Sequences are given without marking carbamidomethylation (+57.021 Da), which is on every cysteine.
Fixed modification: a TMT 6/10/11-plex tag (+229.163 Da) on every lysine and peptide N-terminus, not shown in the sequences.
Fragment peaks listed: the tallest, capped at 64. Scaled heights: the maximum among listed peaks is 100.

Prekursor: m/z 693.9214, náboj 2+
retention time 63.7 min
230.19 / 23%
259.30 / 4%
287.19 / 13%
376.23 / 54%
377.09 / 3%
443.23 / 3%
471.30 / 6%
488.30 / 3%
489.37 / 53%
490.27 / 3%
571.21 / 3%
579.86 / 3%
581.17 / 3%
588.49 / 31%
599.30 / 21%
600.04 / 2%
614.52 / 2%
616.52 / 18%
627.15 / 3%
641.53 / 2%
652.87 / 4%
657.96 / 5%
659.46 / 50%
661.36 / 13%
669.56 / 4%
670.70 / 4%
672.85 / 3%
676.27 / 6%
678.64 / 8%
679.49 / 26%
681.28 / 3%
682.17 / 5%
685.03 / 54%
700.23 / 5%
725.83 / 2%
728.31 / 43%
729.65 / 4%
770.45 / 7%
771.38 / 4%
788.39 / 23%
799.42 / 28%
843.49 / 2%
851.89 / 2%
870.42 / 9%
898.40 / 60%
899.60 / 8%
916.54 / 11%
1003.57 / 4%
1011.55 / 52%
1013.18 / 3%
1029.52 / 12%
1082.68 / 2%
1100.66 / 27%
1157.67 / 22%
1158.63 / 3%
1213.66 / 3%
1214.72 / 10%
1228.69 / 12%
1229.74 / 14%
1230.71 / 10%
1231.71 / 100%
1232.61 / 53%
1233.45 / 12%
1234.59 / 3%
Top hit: GPSQEAVIK - 0.99
Formula: C56[13C]8H109N13[15N]2O18
Bond coverage: 8 of 8
Species: Paratrimastix pyriformis
Observed mass: 1385.828 Da
Cleavage: one end was not made by the enzyme
Stretches of unproven order: none
Peak labels: 376.23 -> y1, 489.37 -> y2, 588.49 -> y3, 659.46 -> y4, 788.39 -> y5, 916.54 -> y6, 1003.57 -> y7, 1100.66 -> y8, 287.19 -> b1, 599.30 -> b4, 728.31 -> b5, 799.42 -> b6, 898.40 -> b7, 1011.55 -> b8, 641.53 -> y4-H2O, 770.45 -> y5-H2O, 1082.68 -> y8-H2O, 259.30 -> a1, 443.23 -> a3, 870.42 -> a7, 685.03 -> p-H2O²⁺, 377.09 -> y1 isotope, 490.27 -> y2 isotope

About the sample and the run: Sample: Paratrimastix pyriformis. Sample details: material: cells; tmt channels: differential centrifugation subcellular fractions (LOPIT). enzyme=trypsin. Spectra were acquired by CID fragmentation; the instrument was Orbitrap Fusion. Fragments were measured at unit resolution, so match them within 0.5 m/z.